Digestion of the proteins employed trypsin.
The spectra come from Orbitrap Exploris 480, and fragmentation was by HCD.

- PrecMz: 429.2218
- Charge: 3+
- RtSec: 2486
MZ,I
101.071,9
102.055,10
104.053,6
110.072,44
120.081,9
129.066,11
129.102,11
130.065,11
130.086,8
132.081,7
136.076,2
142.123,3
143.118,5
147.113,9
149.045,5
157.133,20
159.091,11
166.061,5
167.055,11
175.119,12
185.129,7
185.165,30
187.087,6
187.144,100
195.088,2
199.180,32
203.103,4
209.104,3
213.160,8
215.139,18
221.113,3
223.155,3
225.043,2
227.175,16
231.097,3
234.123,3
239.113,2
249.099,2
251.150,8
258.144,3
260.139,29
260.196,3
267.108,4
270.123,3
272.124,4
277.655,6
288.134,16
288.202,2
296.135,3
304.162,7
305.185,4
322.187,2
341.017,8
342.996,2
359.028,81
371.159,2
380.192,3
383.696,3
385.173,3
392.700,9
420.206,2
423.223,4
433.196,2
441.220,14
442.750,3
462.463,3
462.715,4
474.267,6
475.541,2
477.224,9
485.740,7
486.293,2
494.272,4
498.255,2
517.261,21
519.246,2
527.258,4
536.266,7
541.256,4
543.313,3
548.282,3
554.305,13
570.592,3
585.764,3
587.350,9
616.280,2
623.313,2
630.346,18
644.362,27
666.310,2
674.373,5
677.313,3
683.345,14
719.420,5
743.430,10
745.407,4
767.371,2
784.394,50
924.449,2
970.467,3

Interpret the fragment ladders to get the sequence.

The precursor at m/z 429.2218 with charge 3+ has a neutral mass of 1284.644 Da.

Reading from the C-terminal end, the y series starts at water plus a proton (19.018):
y1 175.119: +156.101 = R
y2 304.162: +129.043 = E
y3 441.220: +137.058 = H
y4 554.305: +113.085 = L/I
y5 683.345: +129.040 = E
y6 784.394: +101.049 = T
y7 970.467: +186.073 = W
What remains between the final y ion and the whole peptide (MH+)? 315.18 = a gap of unknown composition

That gives <315.18>WTELHER; these steps do not settle the rest. L is written for L/I.

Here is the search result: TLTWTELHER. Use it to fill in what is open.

315.18 = TLT (calculated 315.179)
Calculated mass 1284.646 Da; observed 1284.644 Da.

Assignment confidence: secure, 99%
Fragment annotation: y1 at 175.119 | y2 at 304.162 | y3 at 441.220 | y3++ at 221.113 | y4 at 554.305 | y4++ at 277.655 | y5 at 683.345 | y6 at 784.394 | y6++ at 392.700 | y7 at 970.467 | y7++ at 485.740 | y8++ at 536.266 | b2 at 215.139 | y6-NH3 at 767.371 | y6-H2O++ at 383.696 | y7-NH3++ at 477.224 | y8-H2O++ at 527.258 | a2 at 187.144 | prec-H2O+++ at 423.223 | internal ELH at 380.192 | immonium E at 102.055 | immonium H at 110.072 | immonium W at 159.091